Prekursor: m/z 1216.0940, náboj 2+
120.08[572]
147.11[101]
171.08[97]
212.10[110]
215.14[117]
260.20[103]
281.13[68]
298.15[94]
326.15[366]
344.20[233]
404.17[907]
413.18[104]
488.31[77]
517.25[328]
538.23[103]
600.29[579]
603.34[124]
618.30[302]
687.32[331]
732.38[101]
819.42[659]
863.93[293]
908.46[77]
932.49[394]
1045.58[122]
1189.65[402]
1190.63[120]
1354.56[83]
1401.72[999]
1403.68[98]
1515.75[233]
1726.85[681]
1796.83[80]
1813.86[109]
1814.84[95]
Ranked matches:
#1 C(pyrocam)IFLTSPNNPDGSIISEDDLLK [70%]
Assigned peaks:
| m/z | ion |
|---|---|
| 120.08 | immonium F |
| 147.11 | y1 |
| 212.10 | PN internal |
| 215.14 | LT internal |
| 260.20 | y2 |
| 326.15 | PNN internal |
| 404.17 | b3 |
| 413.18 | SPNN internal |
| 488.31 | y4 |
| 517.25 | b4 |
| 538.23 | PNNPD internal |
| 600.29 | b5-H2O |
| 603.34 | y5 |
| 618.30 | b5 |
| 687.32 | b6-H2O |
| 732.38 | y6 |
| 819.42 | y7 |
| 863.93 | y16 2+ |
| 932.49 | y8 |
| 1045.58 | y9 |
| 1189.65 | y11 |
| 1401.72 | y13 |
| 1515.75 | y14 |
| 1726.85 | y16 |
| 1796.83 | y17-NH3 |
| 1813.86 | y17 |

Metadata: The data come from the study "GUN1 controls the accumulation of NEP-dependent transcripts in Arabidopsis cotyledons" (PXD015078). Sample source (organism): Arabidopsis thaliana. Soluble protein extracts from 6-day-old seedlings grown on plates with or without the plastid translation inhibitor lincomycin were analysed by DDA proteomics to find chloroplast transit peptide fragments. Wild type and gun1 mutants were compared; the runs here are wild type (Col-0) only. Experimental condition: strain: Col-0; genotype: wild type; material: seedlings (cotyledons); treatment: lincomycin; time: 6 days after sowing; extract: soluble protein fraction. Proteolysis: trypsin. MS instrument: Q Exactive.